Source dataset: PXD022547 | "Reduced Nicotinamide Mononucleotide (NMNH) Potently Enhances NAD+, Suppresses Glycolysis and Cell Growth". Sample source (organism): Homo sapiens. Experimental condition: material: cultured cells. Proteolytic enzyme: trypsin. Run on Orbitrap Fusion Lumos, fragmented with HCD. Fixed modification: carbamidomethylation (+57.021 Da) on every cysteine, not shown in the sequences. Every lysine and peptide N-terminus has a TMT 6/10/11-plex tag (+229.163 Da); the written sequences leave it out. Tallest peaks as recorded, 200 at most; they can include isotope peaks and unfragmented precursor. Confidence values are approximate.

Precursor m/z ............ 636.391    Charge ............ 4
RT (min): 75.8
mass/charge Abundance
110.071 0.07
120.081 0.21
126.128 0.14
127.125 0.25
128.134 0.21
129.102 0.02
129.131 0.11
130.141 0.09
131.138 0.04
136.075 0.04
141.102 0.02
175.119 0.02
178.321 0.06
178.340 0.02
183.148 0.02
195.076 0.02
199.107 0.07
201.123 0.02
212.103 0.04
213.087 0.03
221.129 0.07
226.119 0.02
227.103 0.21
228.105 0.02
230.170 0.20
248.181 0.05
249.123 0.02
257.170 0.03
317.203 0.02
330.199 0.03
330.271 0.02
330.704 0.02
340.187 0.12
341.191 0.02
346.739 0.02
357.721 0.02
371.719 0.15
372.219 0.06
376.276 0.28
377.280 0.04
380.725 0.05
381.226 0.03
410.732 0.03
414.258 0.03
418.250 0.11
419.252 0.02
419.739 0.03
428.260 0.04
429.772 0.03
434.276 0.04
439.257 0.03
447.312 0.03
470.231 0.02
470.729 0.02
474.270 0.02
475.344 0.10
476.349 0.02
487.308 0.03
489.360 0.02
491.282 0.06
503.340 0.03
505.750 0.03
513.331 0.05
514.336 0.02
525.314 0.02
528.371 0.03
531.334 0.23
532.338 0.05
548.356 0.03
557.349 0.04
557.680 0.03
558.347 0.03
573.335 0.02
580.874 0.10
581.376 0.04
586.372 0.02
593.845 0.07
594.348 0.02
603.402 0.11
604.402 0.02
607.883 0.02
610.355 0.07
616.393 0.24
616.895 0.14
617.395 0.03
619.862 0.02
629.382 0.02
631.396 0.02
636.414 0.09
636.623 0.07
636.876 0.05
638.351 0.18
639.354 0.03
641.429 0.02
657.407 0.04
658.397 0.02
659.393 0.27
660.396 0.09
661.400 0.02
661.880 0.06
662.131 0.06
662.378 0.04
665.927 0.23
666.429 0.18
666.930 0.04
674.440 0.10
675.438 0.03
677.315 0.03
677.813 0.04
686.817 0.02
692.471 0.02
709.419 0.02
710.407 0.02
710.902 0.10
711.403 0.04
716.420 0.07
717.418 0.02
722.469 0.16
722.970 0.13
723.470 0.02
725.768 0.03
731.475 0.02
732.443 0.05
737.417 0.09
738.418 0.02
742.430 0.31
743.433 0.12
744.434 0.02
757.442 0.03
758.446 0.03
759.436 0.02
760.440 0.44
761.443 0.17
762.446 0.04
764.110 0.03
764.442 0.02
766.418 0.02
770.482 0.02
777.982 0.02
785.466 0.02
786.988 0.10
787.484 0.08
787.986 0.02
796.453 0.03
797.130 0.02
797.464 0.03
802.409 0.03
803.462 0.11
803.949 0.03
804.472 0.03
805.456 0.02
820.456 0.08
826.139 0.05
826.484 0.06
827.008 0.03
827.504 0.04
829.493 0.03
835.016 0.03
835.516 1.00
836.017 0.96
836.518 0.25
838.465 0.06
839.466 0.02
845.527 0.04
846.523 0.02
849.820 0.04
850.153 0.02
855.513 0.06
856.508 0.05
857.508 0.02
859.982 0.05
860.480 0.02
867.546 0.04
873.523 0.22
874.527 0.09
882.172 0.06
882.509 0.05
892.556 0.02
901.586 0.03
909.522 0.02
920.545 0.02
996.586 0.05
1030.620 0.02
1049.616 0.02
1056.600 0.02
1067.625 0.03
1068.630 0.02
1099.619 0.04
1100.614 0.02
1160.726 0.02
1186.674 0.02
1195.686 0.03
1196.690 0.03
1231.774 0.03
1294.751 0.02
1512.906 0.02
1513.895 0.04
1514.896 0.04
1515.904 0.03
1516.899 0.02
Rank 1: STLQTLPEIVAKEAQVK (prob. 0.99)
Matched intensity: 66%; Backbone bonds with an ion: 15 of 16; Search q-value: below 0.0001; Taxon: Homo sapiens; Observed mass: 2541.535 Da
What each peak is: 376.28 is y(1) | 475.34 is y(2) | 603.40 is y(3) | 674.44 is y(4) | 580.87 is y(6)^2 | 1231.77 is y(7) | 616.39 is y(7)^2 | 665.93 is y(8)^2 | 722.47 is y(9)^2 | 786.99 is y(10)^2 | 835.52 is y(11)^2 | 557.35 is y(11)^3 | 317.20 is b(1) | 418.25 is b(2) | 531.33 is b(3) | 659.39 is b(4) | 760.44 is b(5) | 873.52 is b(6) | 1099.62 is b(8) | 586.37 is y(3)-17 | 657.41 is y(4)-17 | 785.47 is y(5)-18 | 607.88 is y(7)-17^2 | 777.98 is y(10)-18^2 | 827.01 is y(11)-17^2 | 742.43 is b(5)-18 | 855.51 is b(6)-18 | 1195.69 is b(9)-17 | 1294.75 is b(10)-17 | 503.34 is a(3) | 631.40 is a(4) | 732.44 is a(5) | 845.53 is a(6) | 199.11 is int PE-28 | 227.10 is int PE | 340.19 is int LPE | 439.26 is int PEIV | 487.31 is int KE | 528.37 is int VAK | 558.35 is int AKE | 629.38 is int AKEA | 867.55 is int PEIVAK | 230.17 is cleaved tag | 126.13 is reporter | 127.13 is reporter | 128.13 is reporter | 129.13 is reporter | 130.14 is reporter | 131.14 is reporter | 228.11 is int PE 13C | 341.19 is int LPE 13C | 377.28 is y(1) 13C | 419.25 is b(2) 13C | 476.35 is y(2) 13C | 532.34 is b(3) 13C | 557.68 is y(11)^3 13C | 581.38 is y(6)^2 13C | 604.40 is y(3) 13C | 616.90 is y(7)^2 13C | 617.40 is y(7)^2 13C2 | 660.40 is b(4) 13C | 661.40 is b(4) 13C2 | 666.43 is y(8)^2 13C | 666.93 is y(8)^2 13C2 | 675.44 is y(4) 13C | 722.97 is y(9)^2 13C | 723.47 is y(9)^2 13C2 | 743.43 is b(5)-18 13C | 744.43 is b(5)-18 13C2 | 761.44 is b(5) 13C | 762.45 is b(5) 13C2 | 787.48 is y(10)^2 13C | 787.99 is y(10)^2 13C2 | 827.50 is y(11)-17^2 13C | 836.02 is y(11)^2 13C | 836.52 is y(11)^2 13C2 | 846.52 is a(6) 13C | 874.53 is b(6) 13C | 1100.61 is b(8) 13C | 1196.69 is b(9)-17 13C